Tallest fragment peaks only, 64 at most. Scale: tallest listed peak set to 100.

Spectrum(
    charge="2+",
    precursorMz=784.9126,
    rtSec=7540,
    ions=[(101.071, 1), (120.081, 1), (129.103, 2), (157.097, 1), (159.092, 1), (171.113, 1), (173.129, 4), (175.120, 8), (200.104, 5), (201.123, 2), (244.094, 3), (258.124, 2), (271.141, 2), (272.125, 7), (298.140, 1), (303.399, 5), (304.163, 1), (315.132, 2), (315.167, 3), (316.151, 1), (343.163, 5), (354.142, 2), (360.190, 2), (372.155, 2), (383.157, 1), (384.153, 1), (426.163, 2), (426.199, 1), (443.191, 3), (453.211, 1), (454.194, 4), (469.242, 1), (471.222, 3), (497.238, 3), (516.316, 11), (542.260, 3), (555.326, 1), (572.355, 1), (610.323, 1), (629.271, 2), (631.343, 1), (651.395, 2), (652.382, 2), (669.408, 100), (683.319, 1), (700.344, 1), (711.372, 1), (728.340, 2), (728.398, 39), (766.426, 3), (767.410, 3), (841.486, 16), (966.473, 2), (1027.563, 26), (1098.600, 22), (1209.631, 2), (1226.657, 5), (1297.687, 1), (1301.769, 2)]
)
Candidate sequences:
1. VGDAQAWIPDLVER: 0.99
Share of listed intensity explained: 55%
Cleavages seen: 11 of 13
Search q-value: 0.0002
Observed mass: 1567.811 Da
Peptide ends: one end was not made by the enzyme
Stretches of unproven order: V1-G2, L11-V12
Assignments:
728.398	y6
1027.563	y8
1098.600	y9
841.486	y7
516.316	y4
175.120	y1
272.125	b3
343.163	b4
200.104	int AQ
1226.657	y10
454.194	b5-NH3
315.167	a4
542.260	b6
244.094	int GDA
471.222	b5
315.132	int DAQ
1209.631	y10-NH3
728.340	b7
372.155	int GDAQ
129.103	a2
258.124	int AW
271.141	int AQA
159.092	imm W
700.344	a7
631.343	y5
101.071	imm Q
304.163	y2
157.097	b2
453.211	b5-H2O
1297.687	y11
711.372	y6-NH3

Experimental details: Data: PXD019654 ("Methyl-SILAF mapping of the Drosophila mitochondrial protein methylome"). This sample is of Drosophila melanogaster origin. Digestion: trypsin. Fragmentation was carried out by HCD.